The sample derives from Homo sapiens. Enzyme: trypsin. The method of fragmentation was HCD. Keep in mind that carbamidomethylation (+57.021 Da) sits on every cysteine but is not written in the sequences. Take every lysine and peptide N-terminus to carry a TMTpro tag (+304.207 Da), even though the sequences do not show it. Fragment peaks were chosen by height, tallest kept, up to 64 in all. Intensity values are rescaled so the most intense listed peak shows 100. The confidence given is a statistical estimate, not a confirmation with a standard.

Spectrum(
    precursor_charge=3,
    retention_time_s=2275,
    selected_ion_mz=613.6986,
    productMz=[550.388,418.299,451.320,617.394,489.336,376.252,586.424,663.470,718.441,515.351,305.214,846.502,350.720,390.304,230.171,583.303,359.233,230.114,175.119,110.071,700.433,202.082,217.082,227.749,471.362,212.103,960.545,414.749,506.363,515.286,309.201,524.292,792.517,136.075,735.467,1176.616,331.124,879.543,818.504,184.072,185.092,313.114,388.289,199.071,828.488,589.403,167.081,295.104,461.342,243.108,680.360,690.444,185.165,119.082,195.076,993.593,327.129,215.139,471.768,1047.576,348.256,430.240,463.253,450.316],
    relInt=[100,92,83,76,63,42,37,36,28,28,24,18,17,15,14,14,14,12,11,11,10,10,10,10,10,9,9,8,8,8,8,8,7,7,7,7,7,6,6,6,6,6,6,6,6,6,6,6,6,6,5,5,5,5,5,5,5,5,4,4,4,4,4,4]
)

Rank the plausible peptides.
ALQTQNSEIVK
How sure: confident, 99%

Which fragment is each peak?
550.388 is y2; 451.320 is y1; 617.394 is b3; 489.336 is b2; 376.252 is b1; 663.470 is y3; 718.441 is b4; 305.214 is intact tag; 846.502 is b5; 230.114 is int. QT; 700.433 is b4-H2O; 202.082 is int. NS; 217.082 is int. SE; 212.103 is int. QT-H2O; 960.545 is b6; 792.517 is y4; 1176.616 is b8; 331.124 is int. NSE; 879.543 is y5; 818.504 is a5; 184.072 is int. NS-H2O; 313.114 is int. NSE-H2O; 199.071 is int. SE-H2O; 828.488 is b5-H2O; 589.403 is a3; 461.342 is a2; 243.108 is int. QN; 690.444 is a4; 993.593 is y6; 1047.576 is b7; 348.256 is a1

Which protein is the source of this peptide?
Metal-response element-binding transcription factor 2 (MTF2, Q9Y483), residues 507 to 517.

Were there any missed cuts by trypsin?
Zero.

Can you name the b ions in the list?
b1, b2, b3, b4, b5, b6, b7 and b8.